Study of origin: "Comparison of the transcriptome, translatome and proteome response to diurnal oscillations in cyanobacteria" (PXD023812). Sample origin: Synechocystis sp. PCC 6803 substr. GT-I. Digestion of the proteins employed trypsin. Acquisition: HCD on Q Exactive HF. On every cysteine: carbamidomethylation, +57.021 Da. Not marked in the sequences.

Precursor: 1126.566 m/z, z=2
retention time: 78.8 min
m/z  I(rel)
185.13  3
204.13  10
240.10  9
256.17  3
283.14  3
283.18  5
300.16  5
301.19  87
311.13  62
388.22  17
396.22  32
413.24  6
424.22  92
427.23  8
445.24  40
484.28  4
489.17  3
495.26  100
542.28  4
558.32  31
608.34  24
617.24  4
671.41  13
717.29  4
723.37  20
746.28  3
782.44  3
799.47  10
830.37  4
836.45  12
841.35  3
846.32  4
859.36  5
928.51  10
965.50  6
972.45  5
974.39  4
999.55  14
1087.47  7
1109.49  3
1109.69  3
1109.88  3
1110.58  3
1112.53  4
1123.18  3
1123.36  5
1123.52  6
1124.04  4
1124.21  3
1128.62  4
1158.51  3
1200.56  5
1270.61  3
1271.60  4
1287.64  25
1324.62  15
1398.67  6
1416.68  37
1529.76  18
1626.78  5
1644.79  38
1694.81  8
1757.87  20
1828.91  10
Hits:
1. [Gln->pyro-Glu]-QQALALDIECQAEQILGSPGK: firm
Modifications: cyclisation to pyroglutamate on the N-terminus; Calculated monoisotopic mass: 2251.1154 Da; Intensity explained: 89%; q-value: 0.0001; Observed mass: 2251.117 Da
Fragment assignments: AL internal at 185.13, y2 at 204.13, b2 at 240.10, ALA internal at 256.17, a3 at 283.14, y3-H2O at 283.18, ALD internal at 300.16, y3 at 301.19, b3 at 311.13, y4 at 388.22, a4 at 396.22, LALD internal at 413.24, b4 at 424.22, y5-H2O at 427.23, y5 at 445.24, EQIL internal at 484.28, ECQA internal at 489.17, b5 at 495.26, y6 at 558.32, b6 at 608.34, y7 at 671.41, b7 at 723.37, y8-NH3 at 782.44, y8 at 799.47, b8 at 836.45, y9 at 928.51, b9 at 965.50, y10 at 999.55, y11-NH3 at 1110.58, y12-NH3 at 1270.61, y12 at 1287.64, b12 at 1324.62, y13-H2O at 1398.67, y13 at 1416.68, y14 at 1529.76, y15-H2O at 1626.78, y15 at 1644.79, b15 at 1694.81, y16 at 1757.87, y17 at 1828.91